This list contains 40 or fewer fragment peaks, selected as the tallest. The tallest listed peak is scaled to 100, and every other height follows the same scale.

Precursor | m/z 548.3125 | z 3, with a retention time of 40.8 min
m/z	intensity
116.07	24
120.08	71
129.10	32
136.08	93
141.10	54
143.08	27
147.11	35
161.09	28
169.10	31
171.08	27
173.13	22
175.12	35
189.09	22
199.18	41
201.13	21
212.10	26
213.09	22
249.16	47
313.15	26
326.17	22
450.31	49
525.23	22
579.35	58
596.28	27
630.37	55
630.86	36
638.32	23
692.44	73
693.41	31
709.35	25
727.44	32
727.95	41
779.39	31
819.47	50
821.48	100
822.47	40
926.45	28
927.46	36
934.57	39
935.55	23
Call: APNTPDILEIEFK[Dimethyl]K
Confidence in the match: 90%
Error: +10.9 ppm | Share of listed intensity explained: 52% | Backbone bonds with an ion: 9 of 13
Annotated peaks: 120.08 is imm F; 129.10 is y1-H2O; 141.10 is a2; 147.11 is y1; 169.10 is b2; 212.10 is internal PN; 213.09 is internal PD; 313.15 is internal PNT; 326.17 is internal PDI; 450.31 is y3; 525.23 is internal PNTPD; 579.35 is y4; 596.28 is b6; 630.37 is y10++; 638.32 is internal PNTPDI; 692.44 is y5; 709.35 is b7; 821.48 is y6; 934.57 is y7

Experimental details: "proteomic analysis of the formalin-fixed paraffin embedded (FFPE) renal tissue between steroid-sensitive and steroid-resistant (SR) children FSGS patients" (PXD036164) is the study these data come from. The sample under study is from Homo sapiens. Conditions of this sample: material: kidney biopsy, formalin-fixed paraffin-embedded; clinical group: focal segmental glomerulosclerosis (children). Enzyme: trypsin. The peptide ions were fragmented by HCD; the mass spectrometer was Q Exactive HF.